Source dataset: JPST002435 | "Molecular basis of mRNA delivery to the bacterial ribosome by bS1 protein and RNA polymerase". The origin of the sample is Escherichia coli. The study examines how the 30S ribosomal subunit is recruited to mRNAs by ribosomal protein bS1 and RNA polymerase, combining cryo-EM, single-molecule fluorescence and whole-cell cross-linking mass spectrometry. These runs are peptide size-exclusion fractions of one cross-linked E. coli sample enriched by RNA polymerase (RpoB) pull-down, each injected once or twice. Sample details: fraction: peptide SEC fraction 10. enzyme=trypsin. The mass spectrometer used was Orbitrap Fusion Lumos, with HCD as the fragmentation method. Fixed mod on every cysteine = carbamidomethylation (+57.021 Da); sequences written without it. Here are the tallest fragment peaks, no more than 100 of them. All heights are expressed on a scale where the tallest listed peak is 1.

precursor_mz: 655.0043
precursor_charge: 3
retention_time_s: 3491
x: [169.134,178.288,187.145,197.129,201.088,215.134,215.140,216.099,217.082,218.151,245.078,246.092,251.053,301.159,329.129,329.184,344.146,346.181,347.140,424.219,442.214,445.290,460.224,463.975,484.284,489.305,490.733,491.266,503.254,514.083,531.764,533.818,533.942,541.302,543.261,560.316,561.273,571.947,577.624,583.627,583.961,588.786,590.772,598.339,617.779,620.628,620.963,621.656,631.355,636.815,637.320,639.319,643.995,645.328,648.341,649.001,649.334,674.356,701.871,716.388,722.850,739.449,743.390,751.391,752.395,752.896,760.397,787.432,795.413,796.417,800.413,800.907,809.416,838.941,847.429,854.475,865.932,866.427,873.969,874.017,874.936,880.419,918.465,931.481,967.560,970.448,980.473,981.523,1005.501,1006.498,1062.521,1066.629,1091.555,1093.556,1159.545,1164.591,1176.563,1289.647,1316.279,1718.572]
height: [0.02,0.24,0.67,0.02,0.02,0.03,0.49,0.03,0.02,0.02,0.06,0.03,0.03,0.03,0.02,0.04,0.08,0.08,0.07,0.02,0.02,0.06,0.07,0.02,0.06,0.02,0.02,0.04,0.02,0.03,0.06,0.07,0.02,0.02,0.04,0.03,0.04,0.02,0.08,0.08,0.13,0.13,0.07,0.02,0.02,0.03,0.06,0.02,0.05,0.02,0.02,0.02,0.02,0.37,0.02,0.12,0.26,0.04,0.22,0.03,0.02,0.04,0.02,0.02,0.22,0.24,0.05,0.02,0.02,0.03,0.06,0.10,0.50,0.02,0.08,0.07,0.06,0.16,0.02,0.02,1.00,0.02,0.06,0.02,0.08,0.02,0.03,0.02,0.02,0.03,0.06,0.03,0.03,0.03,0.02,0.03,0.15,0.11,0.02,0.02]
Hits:
1) TLMNTIINGSASEADAARK	0.99
Modifications: none
Formula: C80H139N25O30S
Calculated mass: 1961.9840 Da
Matched intensity: 78%
Bonds covered: 15 of 18
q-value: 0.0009
From protein: Stringent starvation protein A (sspA, P0ACA5)
Species: Escherichia coli
Measured neutral mass: 1961.991 Da
Specificity: one end was not made by the enzyme
Residues whose order the peaks leave open: A16-K19
Peaks accounted for: 187.15 -> a2, 197.13 -> b2-18, 201.09 -> internal EA, 215.14 -> b2, 216.10 -> internal NT, 217.08 -> internal SE, 246.09 -> internal MN, 329.13 -> internal MNT-18, 329.18 -> internal NTI, 346.18 -> b3, 347.14 -> internal MNT, 424.22 -> y8^2+, 442.21 -> b4-18, 445.29 -> y4, 460.22 -> b4, 503.25 -> y10^2+, 531.76 -> y11^2+, 543.26 -> b5-18, 560.32 -> y5, 561.27 -> b5, 583.63 -> y17^3+, 583.96 -> y17^3+ isotope, 588.79 -> y12^2+, 631.36 -> y6, 636.82 -> y13-17^2+, 637.32 -> y13-17^2+ isotope, 645.33 -> y13^2+, 649.00 -> parent-18^3+, 649.33 -> parent-17^3+, 674.36 -> b6, 701.87 -> y14^2+, 743.39 -> y15-18^2+, 752.40 -> y15^2+, 752.90 -> y15^2+ isotope, 760.40 -> y7, 800.41 -> y16-18^2+, 800.91 -> y16-17^2+, 809.42 -> y16^2+, 847.43 -> y8, 865.93 -> y17-18^2+, 866.43 -> y17-17^2+, 874.94 -> y17^2+, 918.47 -> y9, 931.48 -> y18^2+, 1005.50 -> y10, 1006.50 -> y10 isotope, 1062.52 -> y11, 1159.55 -> y12-17, 1176.56 -> y12, 1289.65 -> y13